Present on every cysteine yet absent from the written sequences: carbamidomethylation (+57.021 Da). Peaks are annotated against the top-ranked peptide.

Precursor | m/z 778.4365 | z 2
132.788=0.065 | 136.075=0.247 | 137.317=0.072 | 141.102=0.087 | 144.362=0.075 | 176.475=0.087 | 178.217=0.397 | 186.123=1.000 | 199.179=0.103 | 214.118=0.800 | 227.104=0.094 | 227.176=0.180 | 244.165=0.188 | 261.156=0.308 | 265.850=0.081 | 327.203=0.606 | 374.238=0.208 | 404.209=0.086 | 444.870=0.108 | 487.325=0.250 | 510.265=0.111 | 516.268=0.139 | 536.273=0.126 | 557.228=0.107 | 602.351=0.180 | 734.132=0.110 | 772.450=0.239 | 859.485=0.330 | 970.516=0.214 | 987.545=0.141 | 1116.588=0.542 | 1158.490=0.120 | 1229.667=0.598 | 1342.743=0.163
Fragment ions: 186.123: a2, 214.118: b2, 327.203: b3, 1229.667: y11, 1116.588: y10, 859.485: y8, 261.156: y2, 487.325: y4, 772.450: y7, 970.516: y9-NH3, 374.238: y3, 602.351: y5, 227.176: internal-LL, 1342.743: y12, 987.545: y9, 199.179: internal-LL-CO
Candidates:
#1 NVLLEQSGIDILNK	confident, 99%
Mods: none
Chemical formula: C68H118N18O23
Matched intensity: 72%
Protein match: F-actin-uncapping protein LRRC16A (CARMIL1, Q5VZK9)
Neutral mass: 1554.858 Da
Order taken from the database: N1-V2, G8-I9, N13-K14

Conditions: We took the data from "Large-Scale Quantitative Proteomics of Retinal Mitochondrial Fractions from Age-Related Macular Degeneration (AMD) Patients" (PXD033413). The sample was obtained from Homo sapiens. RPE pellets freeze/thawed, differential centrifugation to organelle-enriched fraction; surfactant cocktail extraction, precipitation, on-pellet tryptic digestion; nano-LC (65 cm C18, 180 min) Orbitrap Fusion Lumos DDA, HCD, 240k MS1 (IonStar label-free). Sample conditions: material: retinal pigment epithelium, organelle-enriched fraction; clinical group: no AMD (Minnesota Grading System stage 1). Proteolytic enzyme: trypsin. Mass spectrometer: Orbitrap Fusion Lumos.